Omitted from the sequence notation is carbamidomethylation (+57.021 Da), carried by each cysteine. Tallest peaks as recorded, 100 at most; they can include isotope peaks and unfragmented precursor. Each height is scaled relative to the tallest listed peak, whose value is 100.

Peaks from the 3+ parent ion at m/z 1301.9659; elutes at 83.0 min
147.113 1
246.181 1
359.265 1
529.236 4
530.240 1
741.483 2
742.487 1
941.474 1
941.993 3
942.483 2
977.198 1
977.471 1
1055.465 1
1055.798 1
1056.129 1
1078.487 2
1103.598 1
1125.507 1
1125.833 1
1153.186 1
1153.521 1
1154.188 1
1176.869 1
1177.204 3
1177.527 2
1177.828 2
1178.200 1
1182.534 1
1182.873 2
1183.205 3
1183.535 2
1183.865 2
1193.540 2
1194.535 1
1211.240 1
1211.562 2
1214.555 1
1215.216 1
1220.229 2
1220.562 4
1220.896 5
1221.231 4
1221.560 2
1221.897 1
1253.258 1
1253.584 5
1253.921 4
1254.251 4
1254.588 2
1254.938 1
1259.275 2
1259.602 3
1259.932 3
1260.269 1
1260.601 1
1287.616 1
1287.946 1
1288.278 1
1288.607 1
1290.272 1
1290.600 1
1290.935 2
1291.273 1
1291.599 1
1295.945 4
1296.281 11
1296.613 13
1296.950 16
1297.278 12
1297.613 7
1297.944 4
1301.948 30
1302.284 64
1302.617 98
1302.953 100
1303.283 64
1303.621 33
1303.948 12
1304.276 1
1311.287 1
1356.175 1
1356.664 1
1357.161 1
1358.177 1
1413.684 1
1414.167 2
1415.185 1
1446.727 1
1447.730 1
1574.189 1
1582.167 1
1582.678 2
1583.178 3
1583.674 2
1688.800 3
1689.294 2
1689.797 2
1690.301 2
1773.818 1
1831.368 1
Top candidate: EQRDPTVHDDVLELEMDELNRHECMAPLTALVK (prob. 0.90)
Modifications: only the fixed ones
Calculated mass: 3902.8601 Da
Intensity explained: 14%
Bond coverage: 9 of 32
Species: Homo sapiens
Observed mass: 3902.876 Da
Assigned peaks: 1296.950 is prec-NH3+++ 2nd isotope, 1296.613 is prec-NH3+++ isotope, 1297.278 is prec-NH3+++ 3rd isotope, 1296.281 is prec-NH3+++, 529.236 is b4+, 1295.945 is prec-H2O+++, 1583.178 is b26++ 2nd isotope, 1582.678 is b26++ isotope, 1078.487 is b9+, 741.483 is y7+, 1193.540 is b10+, 1583.674 is b26++ 3rd isotope, 1413.684 is y24++, 941.474 is y16++, 530.240 is b4+ isotope, 1582.167 is b26++, 742.487 is y7+ isotope, 147.113 is y1+, 359.265 is y3+, 1194.535 is b10+ isotope, 246.181 is y2+, 1103.598 is y10+, 1356.175 is y23++

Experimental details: Sampled organism(s): Homo sapiens. The digestion used trypsin. Fragmentation = HCD.